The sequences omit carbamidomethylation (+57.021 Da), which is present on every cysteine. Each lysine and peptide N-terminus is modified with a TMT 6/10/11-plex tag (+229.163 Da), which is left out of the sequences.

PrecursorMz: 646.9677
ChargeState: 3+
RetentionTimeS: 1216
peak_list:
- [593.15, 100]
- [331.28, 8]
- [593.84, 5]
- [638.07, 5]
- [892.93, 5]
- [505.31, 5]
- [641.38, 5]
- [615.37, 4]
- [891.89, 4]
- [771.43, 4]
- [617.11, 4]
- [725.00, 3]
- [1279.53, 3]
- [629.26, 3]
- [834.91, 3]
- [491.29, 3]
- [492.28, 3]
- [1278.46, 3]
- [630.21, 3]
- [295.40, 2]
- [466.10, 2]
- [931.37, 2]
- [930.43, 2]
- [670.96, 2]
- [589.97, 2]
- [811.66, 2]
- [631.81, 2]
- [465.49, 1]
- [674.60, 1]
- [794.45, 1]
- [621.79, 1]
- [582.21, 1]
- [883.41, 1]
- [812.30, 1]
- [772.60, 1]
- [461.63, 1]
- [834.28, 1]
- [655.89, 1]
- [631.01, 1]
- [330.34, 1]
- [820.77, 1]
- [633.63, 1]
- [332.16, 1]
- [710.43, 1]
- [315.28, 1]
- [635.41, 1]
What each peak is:
629.26  y5
1278.46  y11
331.28  b3²⁺ +RCD
505.31  b6²⁺ +TCS
Rank 1: RCDTCSPGFHGYPR (prob. 90%)
Modifications: only the fixed ones
Theoretical neutral mass: 1937.8828 Da
Mass error: -0.8 ppm
Share of listed intensity explained: 9%
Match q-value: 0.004
Protein match: Laminin subunit alpha-5 (LAMA5, O15230)
Location: 1560-1573
Organism: Homo sapiens
Neutral mass: 1937.881 Da
Residues the ladder does not order: R1-D3, T4-S6, P7-F9, H10-R14

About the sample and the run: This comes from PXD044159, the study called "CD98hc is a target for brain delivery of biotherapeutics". Origin (species): Homo sapiens. Enzyme used for proteolysis: trypsin. Recorded with CID fragmentation (instrument: Orbitrap Fusion). Fragment m/z values are accurate only to about 0.5.